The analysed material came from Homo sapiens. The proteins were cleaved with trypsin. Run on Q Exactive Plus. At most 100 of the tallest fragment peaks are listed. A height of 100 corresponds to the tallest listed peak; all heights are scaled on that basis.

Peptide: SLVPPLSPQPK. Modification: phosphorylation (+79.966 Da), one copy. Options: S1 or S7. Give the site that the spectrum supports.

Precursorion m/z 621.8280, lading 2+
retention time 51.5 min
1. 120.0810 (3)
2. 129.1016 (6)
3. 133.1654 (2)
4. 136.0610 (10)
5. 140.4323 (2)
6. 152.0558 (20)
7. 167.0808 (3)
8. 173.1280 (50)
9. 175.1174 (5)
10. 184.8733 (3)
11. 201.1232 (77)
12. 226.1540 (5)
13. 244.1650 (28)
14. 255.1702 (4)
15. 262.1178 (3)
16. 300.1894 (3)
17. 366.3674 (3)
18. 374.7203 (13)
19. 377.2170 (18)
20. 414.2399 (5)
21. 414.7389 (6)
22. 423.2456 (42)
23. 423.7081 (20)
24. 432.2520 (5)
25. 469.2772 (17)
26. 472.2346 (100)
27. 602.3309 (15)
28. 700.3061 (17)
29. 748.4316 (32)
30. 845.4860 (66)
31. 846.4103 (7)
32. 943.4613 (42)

Checked against b2 at 201.1232, y8++ at 472.2346 and y8 at 943.4613: S7 fits, no fit for S1. Localized to S7: SLVPPLS[+79.9663]PQPK.

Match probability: 99%
Matched peaks:
244.1650 y2 +PK
469.2772 y4 +PQ
846.4103 y7 +PLS[+79.9663]
423.7081 y7++
943.4613 y8 +P
472.2346 y8++
201.1232 b2 +SL
300.1894 b3 +V
129.1016 y1-H2O
226.1540 y2-H2O
748.4316 y7-H3PO4
374.7203 y7-H3PO4++
845.4860 y8-H3PO4
423.2456 y8-H3PO4++
173.1280 a2
700.3061 internal PPLS[+79.9663]PQ